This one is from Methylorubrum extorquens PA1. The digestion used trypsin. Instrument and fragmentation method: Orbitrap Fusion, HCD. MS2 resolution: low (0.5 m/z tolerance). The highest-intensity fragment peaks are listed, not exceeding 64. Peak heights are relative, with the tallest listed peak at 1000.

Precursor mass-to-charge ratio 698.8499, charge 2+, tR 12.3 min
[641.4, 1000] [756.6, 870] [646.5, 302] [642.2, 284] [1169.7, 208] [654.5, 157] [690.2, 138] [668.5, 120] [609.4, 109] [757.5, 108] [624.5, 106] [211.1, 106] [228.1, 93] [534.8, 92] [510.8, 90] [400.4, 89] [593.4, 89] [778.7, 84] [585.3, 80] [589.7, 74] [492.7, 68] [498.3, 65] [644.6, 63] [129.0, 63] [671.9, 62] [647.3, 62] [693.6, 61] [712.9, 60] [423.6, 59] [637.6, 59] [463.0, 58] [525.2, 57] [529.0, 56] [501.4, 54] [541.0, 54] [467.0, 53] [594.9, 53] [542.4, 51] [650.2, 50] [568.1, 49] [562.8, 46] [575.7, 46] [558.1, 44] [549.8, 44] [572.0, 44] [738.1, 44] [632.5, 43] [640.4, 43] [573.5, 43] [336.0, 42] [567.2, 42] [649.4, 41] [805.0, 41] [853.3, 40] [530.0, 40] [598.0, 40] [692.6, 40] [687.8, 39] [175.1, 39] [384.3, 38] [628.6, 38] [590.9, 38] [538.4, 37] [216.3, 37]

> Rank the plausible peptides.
{"ARPSNDDPAVQAR": "confident, 99%"}

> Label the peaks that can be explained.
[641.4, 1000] [y6 or b6] [756.6, 870] [y7] [646.5, 302] [unassigned] [642.2, 284] [unassigned] [1169.7, 208] [y11] [654.5, 157] [y12-H2O++] [690.2, 138] [precursor-H2O++] [668.5, 120] [unassigned] [609.4, 109] [unassigned] [757.5, 108] [y7 iso1] [624.5, 106] [y6-NH3 or b6-NH3] [211.1, 106] [b2-NH3] [228.1, 93] [b2] [534.8, 92] [unassigned] [510.8, 90] [unassigned] [400.4, 89] [unassigned] [593.4, 89] [unassigned] [778.7, 84] [unassigned] [585.3, 80] [unassigned] [589.7, 74] [unassigned] [492.7, 68] [unassigned] [498.3, 65] [a5] [644.6, 63] [unassigned] [129.0, 63] [unassigned] [671.9, 62] [unassigned] [647.3, 62] [unassigned] [693.6, 61] [unassigned] [712.9, 60] [unassigned] [423.6, 59] [unassigned] [637.6, 59] [unassigned] [463.0, 58] [unassigned] [525.2, 57] [unassigned] [529.0, 56] [unassigned] [501.4, 54] [unassigned] [541.0, 54] [unassigned] [467.0, 53] [unassigned] [594.9, 53] [unassigned] [542.4, 51] [unassigned] [650.2, 50] [unassigned] [568.1, 49] [unassigned] [562.8, 46] [unassigned] [575.7, 46] [unassigned] [558.1, 44] [unassigned] [549.8, 44] [unassigned] [572.0, 44] [unassigned] [738.1, 44] [unassigned] [632.5, 43] [unassigned] [640.4, 43] [unassigned] [573.5, 43] [unassigned] [336.0, 42] [unassigned] [567.2, 42] [unassigned] [649.4, 41] [unassigned] [805.0, 41] [unassigned] [853.3, 40] [unassigned] [530.0, 40] [unassigned] [598.0, 40] [unassigned] [692.6, 40] [unassigned] [687.8, 39] [unassigned] [175.1, 39] [y1] [384.3, 38] [a4] [628.6, 38] [unassigned] [590.9, 38] [unassigned] [538.4, 37] [unassigned] [216.3, 37] [unassigned]

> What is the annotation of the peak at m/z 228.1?
Ion b2 is the peak at m/z 228.1: the first 2 residues (AR), charge 1+.

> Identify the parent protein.
Uncharacterized protein (KEC54_23360, A0AAX3WEH6), residues 29 to 41 (not unique: other genes encoding it, 1).

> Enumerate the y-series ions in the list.
y1, y7 and y11.

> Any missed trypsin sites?
No.